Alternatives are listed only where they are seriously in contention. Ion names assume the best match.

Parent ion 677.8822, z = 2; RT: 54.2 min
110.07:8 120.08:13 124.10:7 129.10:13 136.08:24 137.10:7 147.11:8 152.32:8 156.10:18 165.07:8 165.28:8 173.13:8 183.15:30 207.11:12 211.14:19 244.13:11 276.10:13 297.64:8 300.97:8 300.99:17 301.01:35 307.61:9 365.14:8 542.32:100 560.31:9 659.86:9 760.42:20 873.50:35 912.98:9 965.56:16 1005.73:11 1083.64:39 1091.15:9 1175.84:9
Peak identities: y1 +K (147.11), y5 (560.31), y6 +K(lac) (760.42), y7 +L (873.50), y9 +PI (1083.64), y9(2+) (542.32), b9 (965.56), y1-H2O (129.10), a3 (244.13), int. PI-CO (183.15), int. PI (211.14)
Proposed peptide: DGVPILK(lac)AVNEK
ID confidence: probable
Other candidates: none
Error: -0.4 ppm | Matched intensity: 53% | Backbone bonds with an ion: 6 of 11 | Observed mass: 1353.750 Da | Stretches of unproven order: D1-V3, P4-I5, A8-V9, N10-E11

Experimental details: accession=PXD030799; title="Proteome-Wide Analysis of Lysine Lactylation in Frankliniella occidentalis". Sample source (organism): Frankliniella sp. BIOUG14947-G11. Experimental condition: material: whole insect; extract: anti-lactyllysine immunoaffinity enrichment. Digest: trypsin. Run on Q Exactive HF, fragmented with HCD.